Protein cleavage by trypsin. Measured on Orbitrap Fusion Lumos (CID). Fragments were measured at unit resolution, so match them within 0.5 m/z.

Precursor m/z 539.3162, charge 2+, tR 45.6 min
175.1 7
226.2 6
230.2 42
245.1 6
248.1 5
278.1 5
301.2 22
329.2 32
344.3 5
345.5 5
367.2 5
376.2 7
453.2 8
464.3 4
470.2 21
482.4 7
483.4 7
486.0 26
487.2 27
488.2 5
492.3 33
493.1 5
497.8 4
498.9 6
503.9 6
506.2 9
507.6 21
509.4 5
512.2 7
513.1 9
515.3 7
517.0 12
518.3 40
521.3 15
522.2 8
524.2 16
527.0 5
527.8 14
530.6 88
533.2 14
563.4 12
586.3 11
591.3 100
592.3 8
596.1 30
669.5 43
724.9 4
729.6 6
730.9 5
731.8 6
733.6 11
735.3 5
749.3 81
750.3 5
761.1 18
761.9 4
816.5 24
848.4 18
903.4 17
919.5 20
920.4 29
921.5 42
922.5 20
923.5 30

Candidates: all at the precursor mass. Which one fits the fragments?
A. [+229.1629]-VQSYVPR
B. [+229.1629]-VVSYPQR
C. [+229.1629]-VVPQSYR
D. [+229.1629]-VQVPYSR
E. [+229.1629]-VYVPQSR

E, that is, [+229.1629]-VYVPQSR.

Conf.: strong
Fragment matches: 175.1 [y1], 245.1 [y2-NH3], 301.2 [a1], 329.2 [b1], 464.3 [a2], 470.2 [y4-NH3], 487.2 [y4], 488.2 [y4 isotope], 492.3 [b2], 493.1 [b2 isotope], 530.6 [parent-H2O 2+], 563.4 [a3], 586.3 [y5], 591.3 [b3], 592.3 [b3 isotope], 749.3 [y6], 750.3 [y6 isotope], 816.5 [b5], 903.4 [b6]